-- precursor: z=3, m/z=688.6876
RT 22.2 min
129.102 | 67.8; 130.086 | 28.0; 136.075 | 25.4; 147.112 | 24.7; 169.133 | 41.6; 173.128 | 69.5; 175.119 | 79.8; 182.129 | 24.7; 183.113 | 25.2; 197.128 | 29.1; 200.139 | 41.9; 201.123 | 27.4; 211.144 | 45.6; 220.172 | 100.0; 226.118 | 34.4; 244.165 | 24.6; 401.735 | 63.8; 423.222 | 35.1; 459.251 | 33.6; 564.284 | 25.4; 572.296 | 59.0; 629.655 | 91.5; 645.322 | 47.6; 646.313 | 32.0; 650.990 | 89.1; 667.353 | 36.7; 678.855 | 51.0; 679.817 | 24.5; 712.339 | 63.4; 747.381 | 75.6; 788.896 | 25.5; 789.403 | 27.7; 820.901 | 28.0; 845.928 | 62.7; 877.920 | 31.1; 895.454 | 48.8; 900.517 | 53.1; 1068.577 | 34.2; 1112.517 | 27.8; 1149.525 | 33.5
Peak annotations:
175.119 y1
401.735 y6^2
459.251 y7^2
572.296 y9^2
678.855 y11^2
747.381 y12^2
820.901 y13^2
877.920 y14^2
650.990 y16^3
211.144 b2
788.896 y13-CH4SO^2
845.928 y14-CH4SO^2
667.353 precursor-CH4SO^3
789.403 y13-CH4SO^2 M+1
Candidate: IPVNM(ox)HNVPEDQVFRPR, probability 99%
Modified residues: oxidation on M5
Calculated monoisotopic mass: 2063.0371 Da
Precursor error: +1.9 ppm
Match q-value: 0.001
Residues the ladder does not order: N7-V8, P9-E10, Q12-P16

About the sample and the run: Calculus prewashed and demineralised in EDTA or HCl; pellet extracted with GuHCl; soluble/insoluble fractions processed by 3 kDa ultrafiltration, acetone precipitation or SP3 beads; reduced, alkylated, trypsin digested, C18 zip-tip desalted; LC-MS/MS on Orbitrap Elite or Q Exactive. Recorded for this sample: organism: Homo sapiens; material: ancient dental calculus; protein fraction: insoluble (GuHCl). The enzyme used for digestion was trypsin.